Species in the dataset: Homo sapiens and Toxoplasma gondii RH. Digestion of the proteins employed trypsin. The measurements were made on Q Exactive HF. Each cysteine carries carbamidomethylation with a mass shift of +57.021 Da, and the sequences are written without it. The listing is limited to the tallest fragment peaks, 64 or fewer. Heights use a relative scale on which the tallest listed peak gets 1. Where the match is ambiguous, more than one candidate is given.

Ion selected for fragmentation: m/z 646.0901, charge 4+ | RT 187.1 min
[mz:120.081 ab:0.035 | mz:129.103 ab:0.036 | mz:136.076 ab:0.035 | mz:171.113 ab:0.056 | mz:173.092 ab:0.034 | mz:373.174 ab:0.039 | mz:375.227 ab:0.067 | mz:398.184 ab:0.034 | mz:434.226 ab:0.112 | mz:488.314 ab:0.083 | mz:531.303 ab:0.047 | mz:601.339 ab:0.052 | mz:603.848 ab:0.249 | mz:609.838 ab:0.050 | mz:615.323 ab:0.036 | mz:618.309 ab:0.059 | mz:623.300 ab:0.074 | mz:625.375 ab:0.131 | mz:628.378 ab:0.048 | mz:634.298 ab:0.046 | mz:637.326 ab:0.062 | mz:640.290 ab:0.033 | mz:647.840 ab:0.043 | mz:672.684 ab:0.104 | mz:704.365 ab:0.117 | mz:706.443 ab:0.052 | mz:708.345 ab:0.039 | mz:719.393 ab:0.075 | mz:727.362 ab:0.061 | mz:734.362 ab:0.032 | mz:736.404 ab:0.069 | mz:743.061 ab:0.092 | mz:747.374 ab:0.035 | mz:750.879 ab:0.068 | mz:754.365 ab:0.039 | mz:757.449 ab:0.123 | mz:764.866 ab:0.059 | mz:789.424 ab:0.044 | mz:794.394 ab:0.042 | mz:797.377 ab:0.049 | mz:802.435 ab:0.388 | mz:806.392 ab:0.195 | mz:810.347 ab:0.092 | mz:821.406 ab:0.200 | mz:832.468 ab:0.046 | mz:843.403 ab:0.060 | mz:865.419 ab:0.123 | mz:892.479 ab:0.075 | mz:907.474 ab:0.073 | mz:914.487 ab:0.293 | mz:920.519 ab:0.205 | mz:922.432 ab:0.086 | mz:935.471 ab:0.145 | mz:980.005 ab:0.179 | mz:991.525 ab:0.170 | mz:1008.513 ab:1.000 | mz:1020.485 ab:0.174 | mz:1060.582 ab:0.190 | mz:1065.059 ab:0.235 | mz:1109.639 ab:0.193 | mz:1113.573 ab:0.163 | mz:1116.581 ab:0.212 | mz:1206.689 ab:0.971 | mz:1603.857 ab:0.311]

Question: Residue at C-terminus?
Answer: That is lysine (K).

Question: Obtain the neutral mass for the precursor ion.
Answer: Subtract 1.00728 from the m/z and multiply the result by 4: 2580.331 Da.

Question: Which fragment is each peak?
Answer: 375.227 = y3 +LDK, 488.314 = y4 +L, 625.375 = y5 +H, 1109.639 = y10, 1206.689 = y11 +P, 603.848 = y11++, 1603.857 = y14 +PYH, 802.435 = y14++, 914.487 = y16++ +SH, 980.005 = y17++ +M, 1008.513 = y18++ +G, 672.684 = y18+++, 1065.059 = y19++ +L, 1113.573 = y20++ +P, 171.113 = b2 +LG, 129.103 = y1-H2O, 398.184 = HPY internal, 623.300 = PLGMSH internal, 136.076 = imm Y

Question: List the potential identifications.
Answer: LGAGGPLGMSHPYHPGSNLLHLLDK (99%)